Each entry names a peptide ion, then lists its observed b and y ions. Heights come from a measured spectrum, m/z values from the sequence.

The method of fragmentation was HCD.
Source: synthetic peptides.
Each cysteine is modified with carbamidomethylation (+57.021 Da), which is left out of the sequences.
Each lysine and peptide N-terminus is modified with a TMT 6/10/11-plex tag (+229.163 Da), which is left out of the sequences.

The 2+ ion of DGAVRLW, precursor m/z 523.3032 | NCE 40
205.0972	42 y1
318.1812	19 y2
345.1971	35 b1
364.7163	95 b5++
402.2186	11 b2
421.2583	9 b6++
473.2557	88 b3
572.3242	47 b4
573.3508	14 y4
644.3879	4 y5
701.4093	100 y6

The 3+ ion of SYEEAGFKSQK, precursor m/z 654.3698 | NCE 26
317.2022	18 b1
376.2757	32 y1
474.8158	25 y4++
480.2656	8 b2
504.3343	13 y2
548.3500	17 y5++
576.8607	29 y6++
591.3663	30 y3
609.3082	31 b3
612.3793	100 y7++
676.9006	64 y8++
685.8715	53 b8++
729.3875	22 b9++
738.3508	46 b4
741.4219	36 y9++
793.4167	25 b10++
809.3879	12 b5
822.9535	37 y10++

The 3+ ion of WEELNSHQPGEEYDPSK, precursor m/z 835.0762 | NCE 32
280.6839	1 y3++
376.2757	9 y1
416.2495	2 b1
463.3078	3 y2
545.2921	4 b2
560.3605	100 y3
563.2800	28 b7++
625.8087	22 y9++
627.3093	69 b8++
674.3347	7 b3
675.3875	16 y4
689.8380	4 y10++
704.3464	3 b10++
768.8677	6 b11++
787.4188	7 b4
833.3890	7 b12++
838.4508	12 y5
901.4617	13 b5
914.9206	2 b13++
967.4934	8 y6
972.4341	11 b14++
988.4937	25 b6
1096.5360	3 y7
1125.5526	13 b7
1153.5575	4 y8
1250.6102	36 y9
1253.6112	11 b8

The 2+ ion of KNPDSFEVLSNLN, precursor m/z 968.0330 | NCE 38
133.0608	4 y1
246.1448	4 y2
574.3292	17 b6++
587.4281	11 b1
638.8505	100 b7++
688.3847	38 b8++
701.4710	11 b2
744.9268	10 b9++
788.4427	4 b10++
845.4642	2 b11++
913.5507	7 b4
1000.5828	2 b5
1147.6511	2 b6
1276.6937	8 b7
1375.7622	2 b8

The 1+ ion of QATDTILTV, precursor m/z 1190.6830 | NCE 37
219.1339	2 y2
358.2288	52 b1
429.2659	31 b2
530.3136	15 b3
645.3405	100 b4
746.3882	64 b5
859.4723	25 b6
972.5563	10 b7
1073.6040	1 b8

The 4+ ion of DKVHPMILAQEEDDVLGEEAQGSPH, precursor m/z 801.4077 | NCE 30
156.0768	12 y1
253.1295	23 y2
340.1616	5 y3
345.1971	2 b1
389.5634	2 b6+++
397.1830	11 y4
427.2581	6 b7+++
464.9528	5 b8+++
469.7948	13 b4++
488.6318	5 b9+++
512.7383	3 y10++
518.3212	1 b5++
525.2416	4 y5
531.3180	7 b10+++
574.3322	11 b11+++
583.8414	10 b6++
596.2787	8 y6
617.3464	9 b12+++
640.3835	16 b7++
655.6887	9 b13+++
694.0310	100 b14+++
696.9255	21 b8++
725.3213	7 y7
727.0538	12 b15+++
732.4441	20 b9++
764.7485	2 b16+++
783.7557	2 b17+++
796.4734	15 b10++
826.7698	2 b18+++
854.3639	5 y8
860.9946	9 b11++
911.3854	31 y9
925.5159	5 b12++
938.5824	5 b4
983.0294	4 b13++
1024.4694	13 y10
1040.5428	38 b14++
1090.0771	12 b15++
1146.6191	3 b16++
1239.6511	1 b18++

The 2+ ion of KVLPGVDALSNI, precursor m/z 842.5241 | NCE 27
246.1448	10 y2
333.1768	10 y3
446.2609	4 y4
517.2980	2 y5
526.8652	9 b6++
584.3787	50 b7++
587.4281	4 b1
619.8973	68 b8++
632.3250	1 y6
676.4393	100 b9++
686.4965	8 b2
719.9553	66 b10++
776.9768	53 b11++
799.5806	32 b3
885.4677	17 y9
998.5517	2 y10
1052.7233	5 b6
1167.7501	5 b7
1238.7872	7 b8
1351.8713	8 b9
1438.9033	3 b10

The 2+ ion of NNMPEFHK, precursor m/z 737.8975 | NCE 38
344.2131	43 b1
376.2757	96 y1
458.2561	98 b2
513.3347	77 y2
589.2966	96 b3
660.4031	43 y3
686.3493	8 b4
789.4457	9 y4
815.3919	47 b5
886.4984	100 y5
962.4603	28 b6
1017.5389	19 y6
1099.5193	15 b7
1131.5818	8 y7

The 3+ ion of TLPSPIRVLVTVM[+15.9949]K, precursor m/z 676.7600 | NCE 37
331.2179	77 b1
376.2757	55 y1
444.3019	100 b2
497.8160	58 b7++
523.3112	16 y2
547.3502	13 b8++
595.8782	6 y8++
603.8922	29 b9++
622.3796	6 y3
628.3867	55 b4
653.4265	29 b10++
700.9467	3 y10++
703.9503	29 b11++
723.4272	23 y4
744.4627	10 y11++
753.4845	23 b12++
792.9891	52 y12++
822.4957	13 y5
827.0022	6 b13++
838.5236	16 b6
849.5311	23 y13++
935.5797	42 y6
1034.6481	13 y7
1190.7493	3 y8
1305.8456	6 b10
1406.8933	3 b11
1505.9617	6 b12

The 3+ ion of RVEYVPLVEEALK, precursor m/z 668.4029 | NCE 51
193.6393	12 b1++
243.1735	2 b2++
307.6948	100 b3++
376.2757	74 y1
386.2713	21 b1
389.2265	27 b4++
438.7607	21 b5++
485.3397	5 b2
487.2870	31 b6++
489.3598	27 y2
543.8291	5 b7++
560.3969	25 y3
614.3823	57 b3
689.4395	9 y4
777.4457	41 b4
818.4821	6 y5
876.5141	22 b5
917.5505	3 y6
973.5668	3 b6
1086.6509	5 b7

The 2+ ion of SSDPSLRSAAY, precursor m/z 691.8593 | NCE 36
182.0812	3 y1
253.1183	2 y2
317.2022	3 b1
404.2343	3 b2
486.7692	3 b7++
519.2612	74 b3
530.2852	1 b8++
565.8038	2 b9++
567.2885	2 y5
601.3223	3 b10++
616.3140	1 b4
680.3726	2 y6
703.3460	11 b5
816.4301	6 b6
864.4574	100 y8
979.4843	1 y9
1066.5164	2 y10